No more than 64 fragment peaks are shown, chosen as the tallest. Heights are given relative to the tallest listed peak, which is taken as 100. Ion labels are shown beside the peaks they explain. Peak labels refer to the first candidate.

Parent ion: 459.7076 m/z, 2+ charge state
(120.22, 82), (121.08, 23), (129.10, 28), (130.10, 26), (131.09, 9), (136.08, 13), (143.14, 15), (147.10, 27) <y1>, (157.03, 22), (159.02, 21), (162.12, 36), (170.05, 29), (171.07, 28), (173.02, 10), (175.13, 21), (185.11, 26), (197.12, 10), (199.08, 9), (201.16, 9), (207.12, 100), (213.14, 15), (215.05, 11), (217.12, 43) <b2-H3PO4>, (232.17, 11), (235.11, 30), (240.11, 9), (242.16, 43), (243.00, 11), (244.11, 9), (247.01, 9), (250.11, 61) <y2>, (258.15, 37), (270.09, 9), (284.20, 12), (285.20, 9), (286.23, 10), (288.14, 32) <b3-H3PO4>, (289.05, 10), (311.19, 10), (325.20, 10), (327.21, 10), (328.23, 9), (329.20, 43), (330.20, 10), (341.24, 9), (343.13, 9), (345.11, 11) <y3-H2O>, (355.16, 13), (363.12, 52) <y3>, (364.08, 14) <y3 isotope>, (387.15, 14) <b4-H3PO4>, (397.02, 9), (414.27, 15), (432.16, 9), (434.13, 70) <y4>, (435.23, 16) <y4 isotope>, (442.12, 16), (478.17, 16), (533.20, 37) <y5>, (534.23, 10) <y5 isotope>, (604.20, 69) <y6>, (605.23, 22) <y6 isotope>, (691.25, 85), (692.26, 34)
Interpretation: FS[Phospho]AVALCK
Probability correct: 0.90
Molecular formula: C38H64N9O13PS | Monoisotopic mass: 917.4082 Da | Error: -8.2 ppm | Neutral mass: 917.401 Da

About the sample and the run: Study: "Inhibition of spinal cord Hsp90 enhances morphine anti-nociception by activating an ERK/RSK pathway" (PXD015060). In terms of species, the sample is from Mus musculus. Data were collected on Orbitrap Fusion Lumos. Expect fragment mass errors of up to 0.5 m/z.